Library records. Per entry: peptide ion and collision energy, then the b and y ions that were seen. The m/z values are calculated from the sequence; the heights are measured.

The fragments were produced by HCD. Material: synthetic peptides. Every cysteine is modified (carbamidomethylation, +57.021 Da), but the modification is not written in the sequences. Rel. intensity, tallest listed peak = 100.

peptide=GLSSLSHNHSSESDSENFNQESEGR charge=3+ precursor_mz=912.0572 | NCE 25
productMz: 171.113; ab: 12; ion: b2+
productMz: 232.140; ab: 31; ion: y2+
productMz: 448.215; ab: 34; ion: y4+
productMz: 510.746; ab: 23; ion: b10++
productMz: 577.258; ab: 43; ion: y5+
productMz: 618.784; ab: 37; ion: b12++
productMz: 662.300; ab: 32; ion: b13++
productMz: 705.316; ab: 30; ion: y6+
productMz: 719.813; ab: 68; ion: b14++
productMz: 763.329; ab: 39; ion: b15++
productMz: 819.359; ab: 100; ion: y7+
productMz: 827.851; ab: 56; ion: b16++
productMz: 884.872; ab: 58; ion: b17++
productMz: 958.406; ab: 53; ion: b18++
productMz: 966.428; ab: 29; ion: y8+
productMz: 1015.428; ab: 26; ion: b19++
productMz: 1079.457; ab: 20; ion: b20++
productMz: 1080.470; ab: 73; ion: y9+
productMz: 1095.439; ab: 20; ion: y19++
productMz: 1138.955; ab: 34; ion: y20++
productMz: 1143.978; ab: 16; ion: b21++
productMz: 1209.513; ab: 17; ion: y10+
productMz: 1282.529; ab: 23; ion: y23++
productMz: 1296.545; ab: 30; ion: y11+

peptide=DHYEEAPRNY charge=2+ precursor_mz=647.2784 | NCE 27
productMz: 182.081; ab: 1; ion: y1+
productMz: 253.093; ab: 100; ion: b2+
productMz: 296.124; ab: 1; ion: y2+
productMz: 416.156; ab: 30; ion: b3+
productMz: 452.225; ab: 1; ion: y3+
productMz: 499.720; ab: 3; ion: b8++
productMz: 521.235; ab: 1; ion: y8++
productMz: 545.199; ab: 11; ion: b4+
productMz: 549.278; ab: 21; ion: y4+
productMz: 556.741; ab: 5; ion: b9++
productMz: 589.765; ab: 24; ion: y9++
productMz: 620.315; ab: 19; ion: y5+
productMz: 674.242; ab: 9; ion: b5+
productMz: 745.279; ab: 9; ion: b6+
productMz: 749.358; ab: 18; ion: y6+
productMz: 842.332; ab: 1; ion: b7+
productMz: 878.400; ab: 31; ion: y7+
productMz: 998.433; ab: 1; ion: b8+
productMz: 1041.464; ab: 48; ion: y8+

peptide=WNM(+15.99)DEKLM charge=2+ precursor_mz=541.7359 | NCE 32
productMz: 150.058; ab: 100; ion: y1+
productMz: 263.142; ab: 17; ion: y2+
productMz: 301.130; ab: 14; ion: b2+
productMz: 391.237; ab: 15; ion: y3+
productMz: 448.165; ab: 5; ion: b3+
productMz: 520.280; ab: 14; ion: y4+
productMz: 635.307; ab: 10; ion: y5+
productMz: 692.234; ab: 7; ion: b5+
productMz: 782.342; ab: 24; ion: y6+
productMz: 820.329; ab: 6; ion: b6+
productMz: 896.385; ab: 32; ion: y7+
productMz: 933.413; ab: 23; ion: b7+

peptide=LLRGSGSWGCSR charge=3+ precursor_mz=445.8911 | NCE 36
productMz: 175.119; ab: 24; ion: y1+
productMz: 211.594; ab: 2; ion: y3++
productMz: 227.175; ab: 2; ion: b2+
productMz: 262.151; ab: 15; ion: y2+
productMz: 383.277; ab: 5; ion: b3+
productMz: 422.182; ab: 16; ion: y3+
productMz: 479.203; ab: 100; ion: y4+
productMz: 555.249; ab: 2; ion: y10++
productMz: 584.352; ab: 16; ion: b6+
productMz: 611.791; ab: 3; ion: y11++
productMz: 665.282; ab: 16; ion: y5+
productMz: 671.383; ab: 27; ion: b7+

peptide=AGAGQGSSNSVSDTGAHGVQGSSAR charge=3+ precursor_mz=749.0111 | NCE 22
productMz: 129.066; ab: 5; ion: b2+
productMz: 175.119; ab: 11; ion: y1+
productMz: 200.103; ab: 9; ion: b3+
productMz: 257.124; ab: 17; ion: b4+
productMz: 385.183; ab: 24; ion: b5+
productMz: 449.728; ab: 13; ion: y9++
productMz: 485.247; ab: 6; ion: y10++
productMz: 513.757; ab: 7; ion: y11++
productMz: 529.237; ab: 19; ion: b7+
productMz: 564.281; ab: 51; ion: y12++
productMz: 605.300; ab: 12; ion: y6+
productMz: 616.269; ab: 13; ion: b8+
productMz: 621.795; ab: 11; ion: y13++
productMz: 665.311; ab: 63; ion: y14++
productMz: 714.845; ab: 24; ion: y15++
productMz: 742.822; ab: 13; ion: b17++
productMz: 758.361; ab: 21; ion: y16++
productMz: 761.390; ab: 20; ion: y8+
productMz: 815.382; ab: 73; ion: y17++
productMz: 858.898; ab: 86; ion: y18++
productMz: 898.449; ab: 7; ion: y9+
productMz: 902.414; ab: 29; ion: y19++
productMz: 916.412; ab: 9; ion: b11+
productMz: 930.925; ab: 100; ion: y20++
productMz: 994.954; ab: 12; ion: y21++
productMz: 1118.471; ab: 6; ion: b13+

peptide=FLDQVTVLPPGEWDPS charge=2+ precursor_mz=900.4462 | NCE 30
productMz: 203.103; ab: 51; ion: y2+
productMz: 261.160; ab: 4; ion: b2+
productMz: 318.130; ab: 6; ion: y3+
productMz: 376.187; ab: 4; ion: b3+
productMz: 504.245; ab: 3; ion: b4+
productMz: 603.314; ab: 4; ion: b5+
productMz: 704.361; ab: 4; ion: b6+
productMz: 787.326; ab: 7; ion: y7+
productMz: 803.430; ab: 6; ion: b7+
productMz: 884.378; ab: 100; ion: y8+
productMz: 916.514; ab: 6; ion: b8+
productMz: 997.463; ab: 6; ion: y9+

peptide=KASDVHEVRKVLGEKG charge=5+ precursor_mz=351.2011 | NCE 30
productMz: 200.139; ab: 16; ion: b2+
productMz: 204.134; ab: 100; ion: y2+
productMz: 329.210; ab: 12; ion: y9+++
productMz: 333.177; ab: 12; ion: y3+
productMz: 384.188; ab: 9; ion: b7++
productMz: 390.198; ab: 97; ion: y4+
productMz: 402.198; ab: 30; ion: b4+
productMz: 417.910; ab: 91; ion: y11+++
productMz: 450.933; ab: 17; ion: y12+++
productMz: 489.276; ab: 14; ion: y13+++
productMz: 493.311; ab: 16; ion: y9++
productMz: 503.282; ab: 27; ion: y5+
productMz: 518.286; ab: 36; ion: y14+++
productMz: 557.833; ab: 31; ion: y10++
productMz: 602.351; ab: 7; ion: y6+
productMz: 626.362; ab: 22; ion: y11++